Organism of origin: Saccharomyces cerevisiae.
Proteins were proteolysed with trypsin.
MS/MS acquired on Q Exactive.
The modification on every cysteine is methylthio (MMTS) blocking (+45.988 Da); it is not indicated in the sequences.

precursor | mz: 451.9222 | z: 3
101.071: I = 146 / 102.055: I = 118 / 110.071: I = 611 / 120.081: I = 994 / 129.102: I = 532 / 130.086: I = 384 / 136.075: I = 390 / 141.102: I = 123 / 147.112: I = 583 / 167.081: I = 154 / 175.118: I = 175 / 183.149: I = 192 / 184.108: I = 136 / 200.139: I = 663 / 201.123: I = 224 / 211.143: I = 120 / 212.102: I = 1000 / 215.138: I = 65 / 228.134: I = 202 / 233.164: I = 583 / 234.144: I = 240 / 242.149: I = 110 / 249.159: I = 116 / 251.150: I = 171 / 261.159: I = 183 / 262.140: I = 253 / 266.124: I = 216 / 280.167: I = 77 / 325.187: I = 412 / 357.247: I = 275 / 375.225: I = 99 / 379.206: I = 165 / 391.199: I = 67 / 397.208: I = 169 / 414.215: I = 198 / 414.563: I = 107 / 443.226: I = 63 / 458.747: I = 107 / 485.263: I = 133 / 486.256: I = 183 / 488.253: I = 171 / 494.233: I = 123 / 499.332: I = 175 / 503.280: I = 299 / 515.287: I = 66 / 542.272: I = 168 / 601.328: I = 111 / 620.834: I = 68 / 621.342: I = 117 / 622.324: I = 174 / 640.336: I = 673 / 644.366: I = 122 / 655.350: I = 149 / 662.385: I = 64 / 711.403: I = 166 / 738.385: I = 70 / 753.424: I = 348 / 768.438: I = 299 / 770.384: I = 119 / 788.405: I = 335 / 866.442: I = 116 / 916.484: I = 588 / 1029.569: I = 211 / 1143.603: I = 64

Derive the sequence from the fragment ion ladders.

The 3+ precursor ion, m/z 451.9222, has neutral mass 1352.745 Da.

Reading from the C-terminal end, the y series starts at water plus a proton (19.018):
y1 147.112: +128.094 = K
y2 262.140: +115.028 = D
y3 375.225: +113.085 = L/I
y4 503.280: +128.055 = Q
y5 640.336: +137.056 = H
y6 753.424: +113.088 = L/I
y7 916.484: +163.060 = Y
y8 1029.569: +113.085 = L/I
y9 1143.603: +114.034 = N
The last y ion falls 210.15 short of MH+, which corresponds to a gap (could be L/I + P, in either order)

b series, read from the N-terminus, beginning at a proton (1.007):
b2 211.143: +210.136 = a gap (could be L/I + P, in either order)
b3 325.187: +114.044 = N
b5 601.328: +276.141 = a gap (could be L/I + Y, in either order)

Reading, N- to C-terminus: {210.136}NLYLHQLDK (unresolved stretches are given as masses). Read L as L or I.

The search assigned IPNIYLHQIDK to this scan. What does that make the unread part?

Gap 210.136 -> IP (210.137)
Peptide mass: 1352.745 Da (calculated).

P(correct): 0.99
Ions assigned:
101.071,imm Q
110.071,imm H
129.102,y1-H2O+
130.086,y1-NH3+
136.075,imm Y
147.112,y1+
183.149,a2+
211.143,b2+
262.140,y2+
325.187,b3+
375.225,y3+
379.206,internal LHQ
391.199,internal NIY
414.215,internal YLH
458.747,y7++
485.263,y4-H2O+
486.256,y4-NH3+
494.233,internal HQID
503.280,y4+
515.287,y8++
542.272,internal YLHQ
601.328,b5+
620.834,y10++
622.324,y5-H2O+
640.336,y5+
753.424,y6+
916.484,y7+
1029.569,y8+
1143.603,y9+